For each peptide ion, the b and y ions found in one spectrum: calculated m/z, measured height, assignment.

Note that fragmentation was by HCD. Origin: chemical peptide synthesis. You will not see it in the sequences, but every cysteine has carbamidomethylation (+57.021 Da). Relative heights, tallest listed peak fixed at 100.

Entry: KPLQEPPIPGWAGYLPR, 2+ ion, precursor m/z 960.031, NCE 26
-----
175.119 <6> (y_1)
226.155 <7> (b_2)
272.172 <3> (y_2)
467.298 <6> (b_4)
596.340 <42> (b_5)
662.364 <19> (y_12^2+)
676.378 <3> (y_6)
686.375 <3> (b_13^2+)
693.393 <3> (b_6)
790.915 <3> (y_14^2+)
847.457 <4> (y_15^2+)
895.983 <9> (y_16^2+)
903.530 <16> (b_8)
1016.531 <33> (y_9)
1226.668 <11> (y_11)
1323.721 <100> (y_12)
1452.763 <13> (y_13)
1580.822 <10> (y_14)
1693.906 <8> (y_15)
-----

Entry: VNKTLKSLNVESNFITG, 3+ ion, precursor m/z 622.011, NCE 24
-----
177.087 <72> (y_2)
214.119 <4> (b_2)
290.171 <3> (y_3)
342.214 <2> (b_3)
443.261 <1> (b_4)
549.338 <2> (b_10^2+)
556.345 <2> (b_5)
613.859 <3> (b_11^2+)
657.375 <3> (b_12^2+)
684.440 <2> (b_6)
714.396 <51> (b_13^2+)
761.909 <1> (y_14^2+)
787.930 <100> (b_14^2+)
844.473 <39> (b_15^2+)
884.556 <1> (b_8)
998.599 <1> (b_9)
1097.668 <3> (b_10)
1226.710 <1> (b_11)
-----

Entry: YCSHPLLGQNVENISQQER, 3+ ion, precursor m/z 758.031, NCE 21
-----
175.119 <4> (y_1)
280.643 <1> (y_4^2+)
304.162 <5> (y_2)
324.101 <2> (b_2)
324.159 <1> (y_5^2+)
380.701 <1> (y_6^2+)
432.220 <7> (y_3)
436.210 <1> (b_7^2+)
437.723 <3> (y_7^2+)
502.244 <3> (y_8^2+)
528.750 <5> (b_9^2+)
548.192 <4> (b_4)
551.778 <3> (y_9^2+)
560.279 <10> (y_4)
585.772 <33> (b_10^2+)
608.799 <1> (y_10^2+)
635.306 <34> (b_11^2+)
647.311 <62> (y_5)
672.829 <2> (y_11^2+)
699.827 <18> (b_12^2+)
701.339 <5> (y_12^2+)
756.849 <23> (b_13^2+)
757.882 <100> (y_13^2+)
760.395 <13> (y_6)
813.391 <32> (b_14^2+)
856.907 <4> (b_15^2+)
862.950 <4> (y_15^2+)
871.413 <7> (b_7)
874.438 <29> (y_7)
920.936 <2> (b_16^2+)
928.435 <1> (b_8)
974.995 <2> (y_17^2+)
984.965 <2> (b_17^2+)
1003.480 <39> (y_8)
1049.487 <3> (b_18^2+)
1056.493 <7> (b_9)
1102.549 <3> (y_9)
1170.536 <7> (b_10)
1216.592 <3> (y_10)
1269.604 <5> (b_11)
1398.647 <2> (b_12)
1512.690 <1> (b_13)
-----

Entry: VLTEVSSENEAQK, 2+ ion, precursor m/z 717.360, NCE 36
-----
147.113 <13> (y_1)
213.160 <71> (b_2)
275.171 <16> (y_2)
314.207 <20> (b_3)
346.208 <35> (y_3)
403.188 <2> (y_7^2+)
443.250 <14> (b_4)
475.251 <15> (y_4)
542.318 <2> (b_5)
589.294 <29> (y_5)
718.337 <14> (y_6)
805.369 <37> (y_7)
892.401 <100> (y_8)
991.469 <49> (y_9)
1120.512 <17> (y_10)
1221.559 <27> (y_11)
1334.643 <1> (y_12)
-----

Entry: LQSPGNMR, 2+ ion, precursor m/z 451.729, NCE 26
-----
175.119 <3> (y_1)
242.150 <33> (b_2)
287.642 <10> (y_5^2+)
306.159 <1> (y_2)
329.182 <9> (b_3)
331.158 <3> (y_6^2+)
477.224 <4> (y_4)
574.277 <43> (y_5)
661.309 <100> (y_6)
789.367 <7> (y_7)
-----

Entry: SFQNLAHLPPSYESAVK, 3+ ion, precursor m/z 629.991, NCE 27
-----
147.113 <10> (y_1)
235.108 <29> (b_2)
363.166 <4> (b_3)
399.698 <5> (b_7^2+)
440.724 <10> (y_8^2+)
456.240 <5> (b_8^2+)
489.251 <99> (y_9^2+)
590.293 <6> (b_5)
649.841 <11> (y_12^2+)
696.356 <6> (y_6)
706.383 <9> (y_13^2+)
763.404 <46> (y_14^2+)
783.388 <14> (y_7)
798.389 <19> (b_7)
827.433 <76> (y_15^2+)
880.441 <45> (y_8)
900.968 <4> (y_16^2+)
911.473 <25> (b_8)
977.494 <100> (y_9)
1090.578 <5> (y_10)
1227.637 <4> (y_11)
-----

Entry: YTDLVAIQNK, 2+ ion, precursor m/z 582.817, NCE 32
-----
147.113 <7> (y_1)
261.156 <35> (y_2)
265.118 <36> (b_2)
336.706 <1> (y_6^2+)
380.145 <75> (b_3)
389.214 <36> (y_3)
493.229 <14> (b_4)
502.298 <36> (y_4)
573.336 <100> (y_5)
592.298 <3> (b_5)
663.335 <3> (b_6)
672.404 <66> (y_6)
776.419 <1> (b_7)
785.488 <23> (y_7)
900.515 <60> (y_8)
1001.563 <20> (y_9)
-----

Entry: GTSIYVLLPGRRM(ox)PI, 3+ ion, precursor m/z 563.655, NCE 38
-----
132.102 <3> (y_1)
159.076 <26> (b_2)
229.155 <9> (y_2)
246.108 <7> (b_3)
359.193 <3> (b_4)
421.737 <11> (y_7^2+)
478.279 <22> (y_8^2+)
532.291 <1> (y_4)
534.821 <45> (y_9^2+)
584.355 <51> (y_10^2+)
657.388 <3> (b_12^2+)
665.887 <100> (y_11^2+)
722.429 <11> (y_12^2+)
765.945 <18> (y_13^2+)
842.466 <3> (y_7)
955.551 <1> (y_8)
-----